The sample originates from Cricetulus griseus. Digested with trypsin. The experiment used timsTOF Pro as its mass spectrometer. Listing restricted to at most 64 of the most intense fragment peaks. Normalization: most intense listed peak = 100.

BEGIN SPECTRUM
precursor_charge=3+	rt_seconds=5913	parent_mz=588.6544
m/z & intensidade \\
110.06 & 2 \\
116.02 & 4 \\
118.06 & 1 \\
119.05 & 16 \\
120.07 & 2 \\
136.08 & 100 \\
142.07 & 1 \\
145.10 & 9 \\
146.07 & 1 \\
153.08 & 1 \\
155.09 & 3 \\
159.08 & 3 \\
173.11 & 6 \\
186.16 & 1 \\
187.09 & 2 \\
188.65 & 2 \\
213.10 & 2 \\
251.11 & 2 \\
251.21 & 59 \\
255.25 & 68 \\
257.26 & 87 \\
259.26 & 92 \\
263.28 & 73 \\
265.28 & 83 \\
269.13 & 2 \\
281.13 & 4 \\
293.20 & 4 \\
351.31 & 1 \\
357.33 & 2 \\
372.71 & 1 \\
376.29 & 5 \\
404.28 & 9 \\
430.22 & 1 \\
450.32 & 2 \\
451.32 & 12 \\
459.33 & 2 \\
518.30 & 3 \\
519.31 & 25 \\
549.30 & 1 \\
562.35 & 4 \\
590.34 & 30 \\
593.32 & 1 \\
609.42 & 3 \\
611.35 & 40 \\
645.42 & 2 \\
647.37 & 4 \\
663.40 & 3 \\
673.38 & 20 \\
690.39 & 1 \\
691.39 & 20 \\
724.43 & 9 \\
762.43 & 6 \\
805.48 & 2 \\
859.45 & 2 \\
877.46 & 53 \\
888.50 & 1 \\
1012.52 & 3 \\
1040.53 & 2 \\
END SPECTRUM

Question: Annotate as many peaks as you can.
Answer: 136.08 is imm Y, 376.29 is a1, 404.28 is b1, 451.32 is y1, 519.31 is b2, 562.35 is a3, 590.34 is b3, 611.35 is y2, 663.40 is a4, 673.38 is b4-H2O, 691.39 is b4, 724.43 is y3, 762.43 is b5, 859.45 is b6-H2O, 877.46 is b6

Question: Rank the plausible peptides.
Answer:
- [+304.2071]-VDATADYIC[+57.0215]K[+304.2071], firm

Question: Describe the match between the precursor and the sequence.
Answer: Error in ppm: -0.4 (calculated m/z 588.6546).

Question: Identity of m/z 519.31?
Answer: The peak at m/z 519.31 belongs to b2, i.e. the first 2 residues (VD), charge 1+.

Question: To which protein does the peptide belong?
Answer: ATP-citrate synthase (Acly, A0A9J7GE25), residues 221 to 230; number of other genes with the same peptide: 4.

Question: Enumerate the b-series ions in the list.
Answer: b1, b2, b3, b4, b5 and b6.